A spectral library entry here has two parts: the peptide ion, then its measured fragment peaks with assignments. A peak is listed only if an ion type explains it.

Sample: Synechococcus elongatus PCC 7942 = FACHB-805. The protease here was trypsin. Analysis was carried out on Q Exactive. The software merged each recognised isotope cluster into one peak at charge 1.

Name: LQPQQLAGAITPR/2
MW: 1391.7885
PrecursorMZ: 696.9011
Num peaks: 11
175.119 25 y1
225.124 37 b2-17
242.150 61 b2
272.172 36 y2
354.177 94 internal QPQ
373.222 25 y3
614.364 56 y6
685.401 75 y7
798.482 29 y8
926.543 100 y9
1151.645 94 y11
Estimated confidence: high

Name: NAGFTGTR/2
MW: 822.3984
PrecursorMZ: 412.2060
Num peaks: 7
120.081 29 Imm-F
158.092 91 a2
186.087 32 b2
243.113 21 b3
333.188 24 y3
434.238 28 y4
638.326 100 y6
Estimated confidence: high

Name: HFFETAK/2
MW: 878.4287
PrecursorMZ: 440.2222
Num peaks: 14
110.072 100 Imm-H
120.081 94 Imm-F
129.102 47 y1-18
130.086 33 y1-17
147.113 34 y1
218.150 11 y2
257.140 33 a2
285.134 41 b2
319.197 9 y3
414.191 11 b3-18
432.202 9 b3
561.241 9 b4
595.309 11 y5
742.377 17 y6
Estimated confidence: high